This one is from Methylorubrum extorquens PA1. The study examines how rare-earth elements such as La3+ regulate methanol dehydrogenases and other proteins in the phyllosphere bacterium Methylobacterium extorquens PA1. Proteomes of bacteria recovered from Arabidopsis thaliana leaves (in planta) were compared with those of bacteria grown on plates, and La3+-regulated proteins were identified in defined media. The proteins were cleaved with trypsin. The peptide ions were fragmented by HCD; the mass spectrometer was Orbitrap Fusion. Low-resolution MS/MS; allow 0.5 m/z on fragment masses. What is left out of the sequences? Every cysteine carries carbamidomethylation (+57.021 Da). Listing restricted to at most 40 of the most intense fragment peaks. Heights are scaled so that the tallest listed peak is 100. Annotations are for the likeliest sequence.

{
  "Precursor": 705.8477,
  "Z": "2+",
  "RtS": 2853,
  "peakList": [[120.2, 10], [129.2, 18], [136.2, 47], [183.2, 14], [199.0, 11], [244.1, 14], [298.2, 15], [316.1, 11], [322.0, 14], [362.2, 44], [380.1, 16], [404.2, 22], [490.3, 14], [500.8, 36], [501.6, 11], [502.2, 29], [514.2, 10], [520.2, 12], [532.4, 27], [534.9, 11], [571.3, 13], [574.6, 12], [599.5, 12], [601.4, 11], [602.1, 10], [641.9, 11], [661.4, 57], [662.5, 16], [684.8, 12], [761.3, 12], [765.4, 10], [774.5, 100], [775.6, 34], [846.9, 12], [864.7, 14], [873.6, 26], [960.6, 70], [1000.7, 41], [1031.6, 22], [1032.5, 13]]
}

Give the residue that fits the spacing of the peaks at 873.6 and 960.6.
The gap amounts to 87.0; the matching residue is serine (S) at residue mass 87.0.

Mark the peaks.
y4 404.2; y5 +Q 532.4; y6 +E 661.4; y7 +I 774.5; y8 +V 873.6; y9 +S 960.6; y10 +A 1031.6; b3 +ESY 380.1; b2-H2O 199.0; b3-H2O 362.2; b5-H2O 520.2; Y immonium 136.2; y6 iso1 662.5; y7 iso1 775.6; y10 iso1 1032.5

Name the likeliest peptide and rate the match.
  ESYASVIEQGTAR (99%)

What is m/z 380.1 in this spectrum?
The ion observed at m/z 380.1 is b3. It represents the first 3 residues (ESY), charge 1+.

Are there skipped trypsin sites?
None were missed.